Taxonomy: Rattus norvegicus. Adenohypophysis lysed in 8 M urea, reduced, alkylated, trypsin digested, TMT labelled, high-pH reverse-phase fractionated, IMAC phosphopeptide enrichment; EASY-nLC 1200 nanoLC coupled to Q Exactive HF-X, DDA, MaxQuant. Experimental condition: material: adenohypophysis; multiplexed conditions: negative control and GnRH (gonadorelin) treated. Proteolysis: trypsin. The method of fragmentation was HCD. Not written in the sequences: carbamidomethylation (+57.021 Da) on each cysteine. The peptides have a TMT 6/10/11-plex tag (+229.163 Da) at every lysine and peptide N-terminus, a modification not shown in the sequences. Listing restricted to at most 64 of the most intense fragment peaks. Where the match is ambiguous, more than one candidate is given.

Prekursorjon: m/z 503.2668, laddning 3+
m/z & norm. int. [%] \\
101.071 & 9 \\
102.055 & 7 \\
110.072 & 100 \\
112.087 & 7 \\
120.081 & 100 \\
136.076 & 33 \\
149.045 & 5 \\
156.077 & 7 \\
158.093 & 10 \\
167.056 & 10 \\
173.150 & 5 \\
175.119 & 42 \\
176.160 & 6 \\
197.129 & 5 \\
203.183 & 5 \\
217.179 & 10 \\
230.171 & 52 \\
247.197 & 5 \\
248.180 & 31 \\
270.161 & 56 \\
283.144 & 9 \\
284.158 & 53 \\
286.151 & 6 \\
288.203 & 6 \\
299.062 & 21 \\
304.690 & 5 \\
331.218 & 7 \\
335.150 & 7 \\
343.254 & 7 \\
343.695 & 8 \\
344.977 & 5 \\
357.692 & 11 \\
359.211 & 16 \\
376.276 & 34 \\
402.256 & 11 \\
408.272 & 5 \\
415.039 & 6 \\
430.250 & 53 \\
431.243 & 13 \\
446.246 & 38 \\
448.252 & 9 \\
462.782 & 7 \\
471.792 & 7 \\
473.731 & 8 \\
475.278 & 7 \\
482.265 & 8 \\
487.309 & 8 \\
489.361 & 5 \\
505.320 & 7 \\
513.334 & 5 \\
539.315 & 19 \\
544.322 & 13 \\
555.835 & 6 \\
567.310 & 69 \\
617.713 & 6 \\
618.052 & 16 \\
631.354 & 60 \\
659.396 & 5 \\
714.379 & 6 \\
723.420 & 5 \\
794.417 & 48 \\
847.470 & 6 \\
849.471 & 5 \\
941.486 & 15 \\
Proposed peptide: EAHFYSLQQR
Chance of being right: 0.99
Mass error: +0.2 ppm; Bond coverage: 7 of 9; Source protein: RCG38975, isoform CRA_a (Vcf2, A6KL67); Location: 115-124; Taxon: Rattus norvegicus; Residues whose order the peaks leave open: L7-Q9
Marked peaks: 101.07: imm. Q | 102.06: imm. E | 110.07: imm. H | 112.09: imm. R-NH3 | 120.08: imm. F | 136.08: imm. Y | 158.09: y1-NH3+ | 175.12: y1+ | 230.17: intact tag | 284.16: b3++ | 286.15: y2-NH3+ | 331.22: a1+ | 357.69: b4++ | 359.21: b1+ | 402.26: a2+ | 430.25: b2+ | 473.73: b6-H2O++ | 539.32: a3+ | 544.32: y4+ | 567.31: b3+ | 631.35: y5+ | 714.38: b4+ | 794.42: y6+ | 941.49: y7+